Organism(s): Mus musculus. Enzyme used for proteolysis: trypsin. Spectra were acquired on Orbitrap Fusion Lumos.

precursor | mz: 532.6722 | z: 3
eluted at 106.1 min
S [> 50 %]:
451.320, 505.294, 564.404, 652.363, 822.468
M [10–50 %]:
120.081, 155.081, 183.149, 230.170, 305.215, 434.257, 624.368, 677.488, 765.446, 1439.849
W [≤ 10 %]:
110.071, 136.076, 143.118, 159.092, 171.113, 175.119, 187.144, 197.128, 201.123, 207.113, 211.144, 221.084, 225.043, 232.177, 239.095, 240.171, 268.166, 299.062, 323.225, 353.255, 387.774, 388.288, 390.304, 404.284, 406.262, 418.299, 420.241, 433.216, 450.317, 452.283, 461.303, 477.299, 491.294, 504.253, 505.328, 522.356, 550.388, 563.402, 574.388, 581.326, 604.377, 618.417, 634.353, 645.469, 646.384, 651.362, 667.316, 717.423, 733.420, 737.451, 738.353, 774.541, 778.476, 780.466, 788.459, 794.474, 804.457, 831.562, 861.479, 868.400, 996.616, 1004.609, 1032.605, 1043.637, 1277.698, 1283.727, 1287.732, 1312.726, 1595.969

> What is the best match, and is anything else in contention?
{"(+304.21)-EAFLGPILK(+304.21)": "very strong, 99%"}

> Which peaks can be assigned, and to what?
* 120.081 = imm F
* 143.118 = int. LG-CO
* 155.081 = int. GP
* 171.113 = int. LG
* 183.149 = int. PI-CO
* 211.144 = int. PI
* 268.166 = int. LGP
* 305.215 = tag ion
* 387.774 = y4++
* 406.262 = a1+
* 434.257 = b1+
* 451.320 = y1+
* 477.299 = a2+
* 505.294 = b2+
* 564.404 = y2+
* 624.368 = a3+
* 634.353 = b3-H2O+
* 652.363 = b3+
* 677.488 = y3+
* 737.451 = a4+
* 765.446 = b4+
* 774.541 = y4+
* 794.474 = a5+
* 804.457 = b5-H2O+
* 822.468 = b5+
* 831.562 = y5+
* 1004.609 = a7+
* 1032.605 = b7+

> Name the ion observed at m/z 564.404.
The ion at m/z 564.404 is y2+, corresponding to the last 2 residues (LK), charge 1+.

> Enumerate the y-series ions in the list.
y1, y2, y3, y4 and y5.